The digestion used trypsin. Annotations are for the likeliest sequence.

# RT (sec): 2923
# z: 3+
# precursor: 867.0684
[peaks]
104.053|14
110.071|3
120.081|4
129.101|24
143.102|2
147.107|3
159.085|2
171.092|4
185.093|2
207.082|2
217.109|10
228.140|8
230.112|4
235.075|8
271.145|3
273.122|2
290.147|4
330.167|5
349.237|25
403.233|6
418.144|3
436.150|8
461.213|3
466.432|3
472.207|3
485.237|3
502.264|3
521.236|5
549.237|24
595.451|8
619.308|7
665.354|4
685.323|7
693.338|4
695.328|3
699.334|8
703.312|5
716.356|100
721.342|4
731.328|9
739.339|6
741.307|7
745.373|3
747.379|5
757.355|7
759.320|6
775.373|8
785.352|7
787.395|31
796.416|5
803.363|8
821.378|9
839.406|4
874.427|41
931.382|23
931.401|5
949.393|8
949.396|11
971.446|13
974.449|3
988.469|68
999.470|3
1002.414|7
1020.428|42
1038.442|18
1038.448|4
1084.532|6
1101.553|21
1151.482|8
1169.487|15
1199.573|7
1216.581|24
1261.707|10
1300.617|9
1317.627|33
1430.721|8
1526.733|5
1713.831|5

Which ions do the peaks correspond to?
104.053 imm M, 185.093 internal-PS, 207.082 a2, 235.075 b2, 273.122 y2-17, 290.147 y2, 330.167 internal-ISE, 403.233 y3, 418.144 b4-18, 436.150 b4, 485.237 b5-64, 521.236 a5, 549.237 b5, 619.308 y5, 699.334 y6-17, 716.356 y6, 787.395 y7, 874.427 y8, 949.393 b9-18, 971.446 y9-17, 974.449 b10-64, 988.469 y9, 1020.428 b10-18, 1038.442 b10, 1084.532 y10-17, 1101.553 y10, 1151.482 b11-18, 1169.487 b11, 1216.581 y11, 1300.617 y12-17, 1317.627 y12, 1430.721 y13

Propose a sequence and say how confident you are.
M(ox)SSNISETTAMITDINSAPSEIDR (confidence 99%)

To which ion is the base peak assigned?
m/z 716.356 is labelled y6, which refers to the last 6 residues (PSEIDR), charge 1+.